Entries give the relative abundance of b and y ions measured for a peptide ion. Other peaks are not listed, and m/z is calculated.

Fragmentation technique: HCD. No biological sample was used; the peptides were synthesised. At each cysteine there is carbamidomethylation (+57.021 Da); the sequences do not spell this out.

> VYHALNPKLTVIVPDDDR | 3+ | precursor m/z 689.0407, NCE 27
175.1190	18	y1
290.1459	27	y2
309.1299	18	y5++
400.1979	27	b3
617.2526	100	y5
618.8586	18	b11++
675.4006	27	b12++
698.3621	36	b6
716.3210	45	y6
724.9348	18	b13++
829.4050	64	y7
833.4622	27	y15++
901.9916	18	y16++
928.4734	18	y8
1029.5211	27	y9

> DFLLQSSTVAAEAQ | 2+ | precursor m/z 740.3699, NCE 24
147.0764	100	y1
218.1135	85	y2
263.1026	24	b2
347.1561	20	y3
376.1867	55	b3
418.1932	24	y4
489.2303	27	y5
588.2988	9	y6
617.3293	15	b5
689.3464	6	y7
704.3614	12	b6
776.3785	4	y8
791.3934	4	b7
863.4105	12	y9
892.4411	5	b8
991.4691	24	y10
1062.5466	16	b10
1104.5531	8	y11
1133.5837	12	b11
1262.6263	8	b12
1333.6635	7	b13

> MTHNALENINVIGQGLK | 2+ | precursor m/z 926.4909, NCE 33
147.1128	20	y1
260.1969	6	y2
317.2183	31	y3
370.1544	43	b3
445.2769	7	y4
456.2056	14	b8++
484.1973	43	b4
502.2984	100	y5
555.2344	67	b5
615.3824	59	y6
619.3033	4	b11++
668.3185	31	b6
714.4509	21	y7
797.3610	24	b7
810.4468	47	y15++
828.4938	49	y8
860.9706	6	y16++
911.4040	26	b8
941.5778	21	y9
1024.4880	17	b9
1055.6207	40	y10
1138.5310	17	b10
1184.6633	54	y11
1237.5994	20	b11
1297.7474	47	y12
1350.6835	7	b12
1368.7845	39	y13
1482.8275	40	y14

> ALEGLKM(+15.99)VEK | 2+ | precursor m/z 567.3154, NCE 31
147.1128	100	y1
185.1284	85	b2
276.1554	17	y2
314.1711	11	b3
371.1925	14	b4
375.2238	7	y3
380.2071	3	b7++
410.7335	25	y7++
475.2548	70	y8++
484.2766	10	b5
522.2592	11	y4
531.7968	44	y9++
650.3542	21	y5
759.4069	31	b7
763.4382	7	y6
820.4597	49	y7
858.4753	8	b8
949.5023	52	y8
987.5179	14	b9

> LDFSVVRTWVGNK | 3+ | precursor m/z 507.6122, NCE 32
147.1128	15	y1
229.1183	35	b2
261.1557	11	y2
318.1772	27	y3
376.1867	1	b3
417.2456	10	y4
430.7405	3	y7++
463.2187	1	b4
480.2747	12	y8++
529.8089	19	y9++
573.3250	55	y10++
603.3250	2	y5
646.8591	100	y11++
704.3726	86	y6
860.4737	7	y7
959.5421	9	y8
1058.6106	6	y9
1145.6426	5	y10

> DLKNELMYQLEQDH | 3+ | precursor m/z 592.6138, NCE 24
156.0768	59	y1
229.1183	14	b2
271.1037	8	y2
321.1481	15	y5++
385.1774	13	y6++
399.1623	11	y3
422.7153	12	b7++
466.7090	31	y7++
504.2469	24	b8++
528.2049	62	y4
532.2293	7	y8++
600.2988	19	b5
641.2889	100	y5
713.3828	57	b6
769.3475	38	y6
774.3616	8	y12++
844.4233	94	b7
932.4108	33	y7
1007.4866	16	b8
1063.4513	9	y8
1135.5452	11	b9

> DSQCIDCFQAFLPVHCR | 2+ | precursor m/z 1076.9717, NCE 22
175.1190	7	y1
335.1496	11	y2
472.2085	19	y3
491.1555	10	b4
604.2396	8	b5
668.3297	100	y5
717.8421	8	y11++
719.2665	12	b6
775.3556	6	y12++
781.4138	30	y6
831.8976	6	y13++
879.2971	4	b7
911.9129	12	y14++
928.4822	20	y7
975.9422	5	y15++
999.5193	15	y8
1019.4583	48	y16++
1127.5779	10	y9
1154.4241	5	b9
1225.4612	11	b10
1274.6462	8	y10
1372.5297	20	b11
1434.6769	19	y11
1485.6138	23	b12
1549.7039	11	y12
1662.7880	6	y13
1681.7349	7	b14
1818.7938	9	b15

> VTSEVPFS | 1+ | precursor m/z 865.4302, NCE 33
201.1234	23	b2
253.1183	18	y2
288.1554	7	b3
350.1711	100	y3
417.1980	78	b4
449.2395	8	y4
516.2664	12	b5

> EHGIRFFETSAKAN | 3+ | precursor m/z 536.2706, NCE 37
133.0608	100	y1
204.0979	36	y2
219.1108	2	b4++
267.1088	70	b2
297.1613	4	b5++
324.1302	9	b3
332.1928	18	y3
403.2299	6	y4
444.2298	10	b7++
490.2620	11	y5
508.7511	11	b8++
559.2749	8	b9++
591.3097	9	y6
602.7909	6	b10++
670.8515	17	y12++
702.3569	3	b12++
720.3522	6	y7
867.4207	5	y8
887.4523	5	b7
1016.4948	6	b8
1204.5746	5	b10
1275.6117	5	b11

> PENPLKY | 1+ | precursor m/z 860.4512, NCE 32
227.1026	28	b2
310.1761	53	y2
341.1456	100	b3
438.1983	63	b4
520.3130	93	y4
551.2824	50	b5
634.3559	29	y5
679.3774	29	b6

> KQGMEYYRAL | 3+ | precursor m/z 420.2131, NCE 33
132.1019	46	y1
203.1390	3	y2
257.1608	9	b2
261.6554	3	y4++
314.1823	12	b3
343.1870	4	y5++
359.2401	35	y3
445.2228	19	b4
522.3035	100	y4
528.7502	1	b8++
574.2654	19	b5
685.3668	43	y5
737.3287	1	b6
814.4094	7	y6

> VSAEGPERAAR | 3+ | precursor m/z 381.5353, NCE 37
175.1190	46	y1
187.1077	10	b2
237.1508	19	y4++
246.1561	7	y2
317.1932	24	y3
350.1985	9	y6++
378.7092	100	y7++
443.2305	17	y8++
473.2943	2	y4
478.7491	34	y9++
522.2651	73	y10++
699.3896	2	y6
756.4111	4	y7
826.4053	2	b8
885.4537	2	y8

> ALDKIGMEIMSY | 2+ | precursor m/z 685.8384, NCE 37
182.0812	100	y1
185.1284	16	b2
269.1132	97	y2
300.1554	8	b3
400.1537	6	y3
428.2504	14	b4
429.7231	2	b8++
541.3344	27	b5
598.3559	11	b6
729.3964	11	b7
858.4390	44	b8
971.5230	17	b9
1102.5635	1	b10